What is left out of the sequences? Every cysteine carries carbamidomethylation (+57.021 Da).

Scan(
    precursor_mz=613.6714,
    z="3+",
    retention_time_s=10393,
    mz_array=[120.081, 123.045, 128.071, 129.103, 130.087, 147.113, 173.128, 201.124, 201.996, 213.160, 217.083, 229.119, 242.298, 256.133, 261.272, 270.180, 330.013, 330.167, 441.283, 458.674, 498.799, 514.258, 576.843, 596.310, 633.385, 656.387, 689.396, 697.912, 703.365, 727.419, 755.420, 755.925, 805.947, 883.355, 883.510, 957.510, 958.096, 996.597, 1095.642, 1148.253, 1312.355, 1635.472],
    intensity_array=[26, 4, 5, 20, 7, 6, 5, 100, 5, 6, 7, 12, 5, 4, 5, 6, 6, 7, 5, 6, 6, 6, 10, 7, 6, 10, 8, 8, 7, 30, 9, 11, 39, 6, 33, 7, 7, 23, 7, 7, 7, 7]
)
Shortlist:
1) N[+0.9840]ITDELGVLGVAGPQARK (prob. 99%)
Calculated monoisotopic mass: 1837.9898 Da
Error: +1.4 ppm
Explained intensity: 73%
Organism: Homo sapiens
Assignments: 147.11 y1, 656.39 y6, 727.42 y7, 883.51 y9, 996.60 y10, 498.80 y10^2+, 1095.64 y11, 576.84 y12^2+, 633.39 y13^2+, 697.91 y14^2+, 755.42 y15^2+, 805.95 y16^2+, 229.12 b2, 330.17 b3, 129.10 y1-18, 130.09 y1-17, 689.40 y14-17^2+, 201.12 a2, 213.16 VL internal, 217.08 TD internal, 270.18 LGV internal, 755.93 y15^2+ 13C

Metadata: Organism of origin: Homo sapiens. The sample: method: Q Exactive, LC-MS/MS. The peptides result from digestion with trypsin. Fragmented by HCD.